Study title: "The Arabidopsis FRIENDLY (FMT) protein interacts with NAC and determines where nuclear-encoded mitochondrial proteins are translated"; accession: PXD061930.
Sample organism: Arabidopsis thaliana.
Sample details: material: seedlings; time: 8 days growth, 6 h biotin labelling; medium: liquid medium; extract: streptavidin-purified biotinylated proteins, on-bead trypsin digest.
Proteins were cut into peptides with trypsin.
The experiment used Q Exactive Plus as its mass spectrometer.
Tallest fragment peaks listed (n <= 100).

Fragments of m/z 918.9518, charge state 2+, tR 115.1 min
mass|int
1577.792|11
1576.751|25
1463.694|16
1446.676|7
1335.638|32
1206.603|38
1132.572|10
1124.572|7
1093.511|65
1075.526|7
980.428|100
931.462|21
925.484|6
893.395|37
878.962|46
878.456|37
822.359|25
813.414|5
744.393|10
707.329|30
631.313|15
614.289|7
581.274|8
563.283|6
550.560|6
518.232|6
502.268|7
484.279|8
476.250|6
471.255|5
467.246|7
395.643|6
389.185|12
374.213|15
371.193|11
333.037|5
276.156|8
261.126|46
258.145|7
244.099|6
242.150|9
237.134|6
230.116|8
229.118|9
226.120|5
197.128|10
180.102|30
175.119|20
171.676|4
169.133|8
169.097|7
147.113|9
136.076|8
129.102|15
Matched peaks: y10 (980.428); y11 (1093.511); b2 (261.126); y12 (1206.603); y9 (893.395); y13 (1335.638); y7 (707.329); y8 (822.359); y1 (175.119); y14 (1463.694); b5 (631.313); b3 (374.213); internal-M[Oxidation]LQ (389.185); internal-LQE (371.193); b6 (744.393); b2-CH4SO (197.128); internal-LQ (242.150); internal-LQEL (484.279); y14-NH3 (1446.676); b4 (502.268); b5-NH3 (614.289); y5 (563.283); y4 (476.250)
Possible peptides:
1) LM[Oxidation]LQELLSADGSSTAER (confidence 99%)
Modified residues: oxidation on M2 | Molecular formula: C75H129N21O30S | Precursor mass error: -2.4 ppm | Backbone bonds with an ion: 12 of 16 | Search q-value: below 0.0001